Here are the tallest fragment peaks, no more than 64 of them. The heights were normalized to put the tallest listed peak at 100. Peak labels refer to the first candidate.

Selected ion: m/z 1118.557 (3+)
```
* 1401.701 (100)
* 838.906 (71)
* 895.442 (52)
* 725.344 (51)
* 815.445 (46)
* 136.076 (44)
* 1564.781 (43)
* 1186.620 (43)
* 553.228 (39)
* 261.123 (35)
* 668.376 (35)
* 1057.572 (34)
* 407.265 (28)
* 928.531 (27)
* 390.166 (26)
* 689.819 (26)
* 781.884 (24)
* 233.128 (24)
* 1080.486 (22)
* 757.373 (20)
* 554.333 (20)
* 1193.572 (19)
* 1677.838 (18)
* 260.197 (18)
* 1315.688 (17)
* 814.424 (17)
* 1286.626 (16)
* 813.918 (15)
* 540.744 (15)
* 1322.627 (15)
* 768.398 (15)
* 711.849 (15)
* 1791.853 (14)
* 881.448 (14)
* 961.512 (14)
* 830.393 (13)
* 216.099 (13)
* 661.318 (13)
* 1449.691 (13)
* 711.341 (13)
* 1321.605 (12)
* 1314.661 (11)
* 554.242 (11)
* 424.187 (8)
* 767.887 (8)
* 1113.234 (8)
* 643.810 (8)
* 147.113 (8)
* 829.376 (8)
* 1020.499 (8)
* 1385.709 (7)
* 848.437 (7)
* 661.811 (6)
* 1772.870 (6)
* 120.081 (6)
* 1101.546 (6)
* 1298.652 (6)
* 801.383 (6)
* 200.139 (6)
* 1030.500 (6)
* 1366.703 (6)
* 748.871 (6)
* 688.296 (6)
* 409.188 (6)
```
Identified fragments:
- y1 +K, 147.11
- y2 +L, 260.20
- y3 +F, 407.27
- y4 +F, 554.33
- y5 +N, 668.38
- y6 +F, 815.45
- y7 +L, 928.53
- y8 +E, 1057.57
- y9 +E, 1186.62
- y10 +Q, 1314.66
- y11 +S, 1401.70
- y12 +Y, 1564.78
- y13 +L, 1677.84
- b2 +YP, 261.12
- b3 +Y, 424.19
- b4 +E, 553.23
- b6 +YL, 829.38
- b9 +GGH, 1080.49
- b9++, 540.74
- b10 +I, 1193.57
- b11 +Q, 1321.61
- b11++, 661.32
- b12++ +G, 689.82
- b13 +A, 1449.69
- b13++, 725.34
- b14++ +L, 781.88
- b15++ +N, 838.91
- b16++ +L, 895.44
- b18++ +YS, 1020.50
- b15-NH3++, 830.39
- b16-NH3, 1772.87
- a2, 233.13
- a6, 801.38
- internal SQ, 216.10
- internal PYE, 390.17
- internal FNF, 409.19
- Imm-F, 120.08
- Imm-Y, 136.08
Likeliest peptide: YPYEYLGGHIQGALNLYSQEELFNFFLK
Match confidence: very strong, 99%
Modified residues: none
Calculated mass: 3352.6445 Da
Intensity explained: 78%
Bond coverage: 23 of 27
Species: Homo sapiens
Precursor neutral mass: 3352.649 Da
Stretches of unproven order: Y1-P2, Y5-L6, G7-H9

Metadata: Sample: Homo sapiens. Proteolytic enzyme: trypsin. Peptides were fragmented with HCD.